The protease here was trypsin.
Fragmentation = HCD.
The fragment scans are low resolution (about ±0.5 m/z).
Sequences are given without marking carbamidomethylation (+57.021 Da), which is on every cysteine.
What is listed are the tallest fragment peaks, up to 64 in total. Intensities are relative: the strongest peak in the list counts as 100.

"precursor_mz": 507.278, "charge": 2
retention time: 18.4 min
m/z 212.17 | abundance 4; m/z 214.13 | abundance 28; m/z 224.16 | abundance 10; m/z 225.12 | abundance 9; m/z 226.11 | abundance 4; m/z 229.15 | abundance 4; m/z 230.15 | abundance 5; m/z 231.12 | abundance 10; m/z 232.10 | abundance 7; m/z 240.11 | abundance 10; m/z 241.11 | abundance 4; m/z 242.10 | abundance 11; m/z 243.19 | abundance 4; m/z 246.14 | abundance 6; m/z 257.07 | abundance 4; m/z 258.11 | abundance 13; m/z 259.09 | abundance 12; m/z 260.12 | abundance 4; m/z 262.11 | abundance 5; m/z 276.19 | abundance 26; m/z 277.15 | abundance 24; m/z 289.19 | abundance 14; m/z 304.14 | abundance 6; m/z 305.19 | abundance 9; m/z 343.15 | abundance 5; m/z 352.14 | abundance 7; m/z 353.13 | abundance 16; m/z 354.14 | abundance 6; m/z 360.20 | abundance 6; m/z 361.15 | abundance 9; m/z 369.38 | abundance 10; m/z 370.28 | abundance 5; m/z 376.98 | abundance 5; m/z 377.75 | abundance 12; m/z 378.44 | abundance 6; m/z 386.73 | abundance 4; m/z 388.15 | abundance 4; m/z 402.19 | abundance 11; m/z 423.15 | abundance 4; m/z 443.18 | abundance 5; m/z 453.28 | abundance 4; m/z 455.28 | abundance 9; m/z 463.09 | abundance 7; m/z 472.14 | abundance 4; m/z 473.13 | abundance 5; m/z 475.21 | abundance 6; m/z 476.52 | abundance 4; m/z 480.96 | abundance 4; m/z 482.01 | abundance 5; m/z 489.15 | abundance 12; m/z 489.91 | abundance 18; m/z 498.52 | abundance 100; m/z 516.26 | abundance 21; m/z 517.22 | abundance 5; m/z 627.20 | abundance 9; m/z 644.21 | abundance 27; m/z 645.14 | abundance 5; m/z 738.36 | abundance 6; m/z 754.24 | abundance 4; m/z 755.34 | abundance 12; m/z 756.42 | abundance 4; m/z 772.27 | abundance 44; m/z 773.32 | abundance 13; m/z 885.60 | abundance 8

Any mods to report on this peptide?
No, there is none to report.

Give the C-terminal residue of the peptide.
Arginine, i.e. R.

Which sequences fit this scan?
QIQQNLNR (99%)

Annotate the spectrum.
214.13 -> a2 | 224.16 -> b2-18 | 242.10 -> b2 | 289.19 -> y2 | 352.14 -> b3-18 | 353.13 -> b3-17 | 402.19 -> y3 | 498.52 -> prec-18^2+ | 516.26 -> y4 | 517.22 -> y4 isotope | 627.20 -> y5-17 | 644.21 -> y5 | 645.14 -> y5 isotope | 755.34 -> y6-17 | 756.42 -> y6-17 isotope | 772.27 -> y6 | 773.32 -> y6 isotope | 885.60 -> y7

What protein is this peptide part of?
Uncharacterized protein YbfG (ybfG, O31447), residues 152 to 159.

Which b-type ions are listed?
b2.

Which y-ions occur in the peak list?
y2, y3, y4, y5, y6 and y7.

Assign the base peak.
That peak, m/z 498.52, is prec-18^2+: the whole peptide after loss of water.